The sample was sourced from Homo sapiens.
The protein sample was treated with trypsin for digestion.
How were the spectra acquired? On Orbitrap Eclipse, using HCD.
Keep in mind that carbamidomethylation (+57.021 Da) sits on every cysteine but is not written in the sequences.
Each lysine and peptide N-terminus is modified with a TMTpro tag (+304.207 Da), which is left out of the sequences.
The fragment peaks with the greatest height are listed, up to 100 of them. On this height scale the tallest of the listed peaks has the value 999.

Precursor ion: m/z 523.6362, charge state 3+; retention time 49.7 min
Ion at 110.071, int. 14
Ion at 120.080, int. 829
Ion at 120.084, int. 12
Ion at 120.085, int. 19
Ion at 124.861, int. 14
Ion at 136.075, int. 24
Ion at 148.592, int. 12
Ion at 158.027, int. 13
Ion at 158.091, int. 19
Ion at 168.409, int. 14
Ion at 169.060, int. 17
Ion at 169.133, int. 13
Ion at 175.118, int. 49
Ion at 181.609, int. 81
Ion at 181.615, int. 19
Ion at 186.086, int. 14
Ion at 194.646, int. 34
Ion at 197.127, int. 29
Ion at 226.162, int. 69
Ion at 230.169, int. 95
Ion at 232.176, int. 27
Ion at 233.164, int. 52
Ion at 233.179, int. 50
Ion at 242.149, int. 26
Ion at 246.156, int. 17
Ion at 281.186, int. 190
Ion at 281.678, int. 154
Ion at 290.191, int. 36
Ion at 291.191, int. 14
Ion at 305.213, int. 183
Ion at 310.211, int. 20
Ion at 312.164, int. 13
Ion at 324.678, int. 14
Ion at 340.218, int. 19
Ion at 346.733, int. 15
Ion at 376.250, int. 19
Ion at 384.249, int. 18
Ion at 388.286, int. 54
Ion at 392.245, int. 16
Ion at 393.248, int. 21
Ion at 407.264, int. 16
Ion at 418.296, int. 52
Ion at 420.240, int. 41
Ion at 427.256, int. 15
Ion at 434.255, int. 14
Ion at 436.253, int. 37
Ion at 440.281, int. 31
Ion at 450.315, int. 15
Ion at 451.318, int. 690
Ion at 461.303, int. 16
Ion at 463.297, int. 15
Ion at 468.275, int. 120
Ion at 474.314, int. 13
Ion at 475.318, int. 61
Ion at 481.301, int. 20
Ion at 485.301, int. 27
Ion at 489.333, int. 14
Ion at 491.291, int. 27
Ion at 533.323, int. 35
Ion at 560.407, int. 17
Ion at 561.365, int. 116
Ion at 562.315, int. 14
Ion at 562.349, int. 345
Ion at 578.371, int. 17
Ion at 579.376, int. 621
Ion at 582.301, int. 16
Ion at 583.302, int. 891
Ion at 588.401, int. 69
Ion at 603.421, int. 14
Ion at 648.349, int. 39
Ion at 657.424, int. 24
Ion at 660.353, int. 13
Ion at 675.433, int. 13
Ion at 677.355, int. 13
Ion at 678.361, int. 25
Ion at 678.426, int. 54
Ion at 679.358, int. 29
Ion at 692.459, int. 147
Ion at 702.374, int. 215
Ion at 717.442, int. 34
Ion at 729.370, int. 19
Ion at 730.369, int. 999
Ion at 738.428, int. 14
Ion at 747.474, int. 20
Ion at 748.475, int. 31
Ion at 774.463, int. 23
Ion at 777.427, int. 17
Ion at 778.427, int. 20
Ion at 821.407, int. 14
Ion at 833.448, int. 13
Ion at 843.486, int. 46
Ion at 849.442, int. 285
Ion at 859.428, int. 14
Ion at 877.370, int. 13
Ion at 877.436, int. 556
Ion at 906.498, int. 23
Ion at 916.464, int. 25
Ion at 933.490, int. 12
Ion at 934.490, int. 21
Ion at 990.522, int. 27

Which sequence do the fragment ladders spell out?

Converting the precursor at m/z 523.6362 (3+) to neutral mass gives 1567.887 Da.

y series, read from the C-terminus, starting from water plus a proton (19.018):
y1 451.318: +432.300 = K(+304.21)
y2 579.376: +128.058 = Q
y3 692.459: +113.083 = L/I
MH+ minus the last y ion: 876.44 = a stretch that the mass alone does not identify

b ladder, read from the N-terminal end, beginning with a proton (1.007):
b1 468.275: +467.268 = Y with the terminal +304.21
b2 583.302: +115.027 = D
b3 730.369: +147.067 = F
b4 877.436: +147.067 = F
b5 990.522: +113.086 = L/I
Final b -> MH+ less water: 560.36 = perhaps K(+304.21) + Q (order unknown)

Record: peptide YDFFIQK, matched; mass 1567.890 Da, calculated. These steps cannot tell L from I.

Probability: 95%
Peak identities:
730.369 → b3
583.302 → b2
120.080 → imm(F)
451.318 → y1
579.376 → y2
877.436 → b4
562.349 → y2-NH3
849.442 → a4
702.374 → a3
305.213 → intact tag
281.678 → y2-NH3++
692.459 → y3
468.275 → b1
561.365 → y2-H2O
226.162 → y1++
290.191 → y2++
440.281 → a1
990.522 → b5
242.149 → int IQ
136.075 → imm(Y)
346.733 → y3++
859.428 → b4-H2O
675.433 → y3-NH3